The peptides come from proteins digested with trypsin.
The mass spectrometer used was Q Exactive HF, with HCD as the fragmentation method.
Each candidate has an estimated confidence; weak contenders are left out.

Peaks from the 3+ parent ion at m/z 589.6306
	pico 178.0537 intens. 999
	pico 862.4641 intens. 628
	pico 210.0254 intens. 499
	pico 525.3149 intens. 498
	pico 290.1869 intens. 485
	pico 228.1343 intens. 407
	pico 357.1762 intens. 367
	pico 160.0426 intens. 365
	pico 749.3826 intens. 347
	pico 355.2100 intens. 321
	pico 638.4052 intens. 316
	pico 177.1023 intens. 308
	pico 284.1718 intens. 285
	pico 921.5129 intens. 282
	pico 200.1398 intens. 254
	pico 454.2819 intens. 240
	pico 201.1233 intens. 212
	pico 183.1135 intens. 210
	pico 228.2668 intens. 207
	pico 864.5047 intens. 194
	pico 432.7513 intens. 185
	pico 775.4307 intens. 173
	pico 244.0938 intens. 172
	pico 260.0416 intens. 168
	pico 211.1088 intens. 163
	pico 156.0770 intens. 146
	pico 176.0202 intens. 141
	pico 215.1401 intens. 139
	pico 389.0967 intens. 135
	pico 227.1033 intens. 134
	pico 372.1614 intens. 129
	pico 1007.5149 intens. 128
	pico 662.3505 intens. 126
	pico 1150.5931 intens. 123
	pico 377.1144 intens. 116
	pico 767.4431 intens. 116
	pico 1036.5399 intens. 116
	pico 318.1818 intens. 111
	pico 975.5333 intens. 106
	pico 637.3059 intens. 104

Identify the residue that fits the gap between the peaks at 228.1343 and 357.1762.
Gap: 129.0419 | Match: glutamate (E) | Residue mass: 129.0426

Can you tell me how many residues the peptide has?
The peptide is 16 residues long.

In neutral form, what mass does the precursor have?
Computed: 1765.870 Da. Method: (m/z − 1.00728) × 3.

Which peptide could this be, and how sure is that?
LNEIM[Oxidation]NDGPELAVAHK [99%]

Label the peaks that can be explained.
y(5) 525.31; b(2) 228.13; b(3) 357.18; y(3) 355.21; y(6) 638.41; y(2) 284.17; y(9) 921.51; a(2) 200.14; y(4) 454.28; y(8) 864.50; y(8)++ 432.75; b(2)-NH3 211.11; y(11) 1150.59; internal M[Oxidation]ND 377.11; y(7) 767.44; y(10) 1036.54